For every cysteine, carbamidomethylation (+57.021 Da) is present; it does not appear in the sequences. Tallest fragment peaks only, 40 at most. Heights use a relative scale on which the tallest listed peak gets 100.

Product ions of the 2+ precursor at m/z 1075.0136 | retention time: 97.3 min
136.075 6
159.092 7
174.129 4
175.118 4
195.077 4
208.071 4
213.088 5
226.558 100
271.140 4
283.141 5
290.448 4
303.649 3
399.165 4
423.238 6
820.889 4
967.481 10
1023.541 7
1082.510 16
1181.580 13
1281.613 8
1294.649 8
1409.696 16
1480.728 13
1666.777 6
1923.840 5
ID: VGNPDWADLVDTQVTDFTR
Reliability: very high
Error: +0.1 ppm
Matched intensity: 40%
Peak annotations:
159.092 immonium W
175.118 y1
271.140 b3
399.165 int(PDW)
423.238 y3
967.481 y8
1082.510 y9
1181.580 y10
1294.649 y11
1409.696 y12
1480.728 y13
1666.777 y14

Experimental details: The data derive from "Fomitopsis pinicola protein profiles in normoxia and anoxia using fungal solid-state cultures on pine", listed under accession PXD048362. Sample organism: Fomitopsis pinicola. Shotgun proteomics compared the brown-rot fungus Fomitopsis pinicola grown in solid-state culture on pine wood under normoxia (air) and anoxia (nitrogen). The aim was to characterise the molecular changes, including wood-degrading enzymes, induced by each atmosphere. The digest was prepared with trypsin. Spectrometer: Orbitrap Exploris 480.